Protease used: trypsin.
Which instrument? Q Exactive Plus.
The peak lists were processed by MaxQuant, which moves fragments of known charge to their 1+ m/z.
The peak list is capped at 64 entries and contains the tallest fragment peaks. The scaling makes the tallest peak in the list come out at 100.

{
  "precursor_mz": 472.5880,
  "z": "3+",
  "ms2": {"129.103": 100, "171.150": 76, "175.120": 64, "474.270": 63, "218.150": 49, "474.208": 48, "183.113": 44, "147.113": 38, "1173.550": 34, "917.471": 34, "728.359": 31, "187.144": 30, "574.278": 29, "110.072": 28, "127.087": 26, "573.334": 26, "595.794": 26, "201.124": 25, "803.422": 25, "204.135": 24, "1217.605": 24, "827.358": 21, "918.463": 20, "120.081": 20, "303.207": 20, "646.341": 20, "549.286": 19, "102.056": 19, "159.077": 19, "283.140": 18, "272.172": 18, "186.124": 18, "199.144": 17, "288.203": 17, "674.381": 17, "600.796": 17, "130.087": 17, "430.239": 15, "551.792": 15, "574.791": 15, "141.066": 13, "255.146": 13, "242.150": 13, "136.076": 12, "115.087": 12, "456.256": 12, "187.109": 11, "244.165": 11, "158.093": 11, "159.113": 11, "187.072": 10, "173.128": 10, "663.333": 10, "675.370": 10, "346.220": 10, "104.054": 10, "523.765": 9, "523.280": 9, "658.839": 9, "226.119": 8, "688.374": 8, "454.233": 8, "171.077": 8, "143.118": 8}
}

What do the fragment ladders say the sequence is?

Neutral mass 1414.742 Da (precursor m/z 472.5880, 3+).

y series, read from the C-terminus, beginning at water plus a proton (19.018):
y1 175.120: +156.102 = R
y2 272.172: +97.052 = P
y4 474.270: +202.098 = a gap consistent with T + T
y5 573.334: +99.064 = V
y6 674.381: +101.047 = T
y7 803.422: +129.041 = E
y8 917.471: +114.049 = N
y 1217.605: +300.134 = possibly H + Y, or N + W (order not shown)
Gap from the last y ion to MH+: 198.14 = a gap consistent with V + V

The steps fix [198.14 Da][300.134 Da]NETV[202.098 Da]PR, where a mass stands for residues that they leave open.

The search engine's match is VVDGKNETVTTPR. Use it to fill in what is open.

VV accounts for the 198.14 gap (calc. 198.137).
DGK accounts for the 300.134 gap (calc. 300.143).
TT accounts for the 202.098 gap (calc. 202.095).
Peptide mass: 1414.742 Da (calculated).

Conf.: almost certain, 99%
Labelled peaks: 175.120 y1 +R, 272.172 y2 +P, 474.270 y4 +TT, 573.334 y5 +V, 674.381 y6 +T, 803.422 y7 +E, 917.471 y8 +N, 523.280 y9^2+ +K, 551.792 y10^2+ +G, 1217.605 y11 +D, 658.839 y12^2+ +V, 199.144 b2 +VV, 158.093 y1-17, 255.146 y2-17, 456.256 y4-18, 600.796 y11-17^2+, 171.150 a2, 102.056 E immonium